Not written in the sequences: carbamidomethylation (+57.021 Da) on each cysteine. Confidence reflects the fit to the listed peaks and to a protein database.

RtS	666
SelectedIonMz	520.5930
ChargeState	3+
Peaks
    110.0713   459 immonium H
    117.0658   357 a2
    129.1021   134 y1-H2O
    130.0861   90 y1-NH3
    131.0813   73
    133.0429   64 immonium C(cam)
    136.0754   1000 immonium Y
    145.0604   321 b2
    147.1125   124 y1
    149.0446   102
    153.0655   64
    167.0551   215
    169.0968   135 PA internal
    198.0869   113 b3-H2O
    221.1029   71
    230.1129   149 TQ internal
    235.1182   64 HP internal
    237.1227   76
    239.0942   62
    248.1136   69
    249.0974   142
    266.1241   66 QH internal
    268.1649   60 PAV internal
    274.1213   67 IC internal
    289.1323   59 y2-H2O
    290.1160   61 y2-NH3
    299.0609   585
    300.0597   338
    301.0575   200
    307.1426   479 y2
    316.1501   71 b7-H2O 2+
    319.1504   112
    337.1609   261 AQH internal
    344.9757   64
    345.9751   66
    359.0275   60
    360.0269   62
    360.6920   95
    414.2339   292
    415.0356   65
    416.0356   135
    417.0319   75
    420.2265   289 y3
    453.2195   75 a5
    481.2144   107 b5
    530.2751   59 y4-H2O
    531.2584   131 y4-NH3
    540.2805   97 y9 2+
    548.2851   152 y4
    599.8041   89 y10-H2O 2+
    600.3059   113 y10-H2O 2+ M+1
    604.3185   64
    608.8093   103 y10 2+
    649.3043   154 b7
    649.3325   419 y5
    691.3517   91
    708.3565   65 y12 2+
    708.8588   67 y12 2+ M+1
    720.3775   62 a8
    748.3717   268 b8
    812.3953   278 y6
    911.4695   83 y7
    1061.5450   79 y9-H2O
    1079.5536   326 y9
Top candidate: GSAQHPAVYTQICK, 0.99
Modified residues: only the fixed ones
Elemental formula: C67H106N20O21S
Calculated monoisotopic mass: 1558.7562 Da
Share of listed intensity explained: 69%
Bonds covered: 10 of 13
Source protein: Kallikrein-10 (KLK10, O43240)
Taxon: Homo sapiens
Measured neutral mass: 1558.757 Da
Order not fixed by the main ion series: G1-S2, A3-Q4, P6-A7

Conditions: The sample was sourced from Homo sapiens. Fragmentation technique: HCD.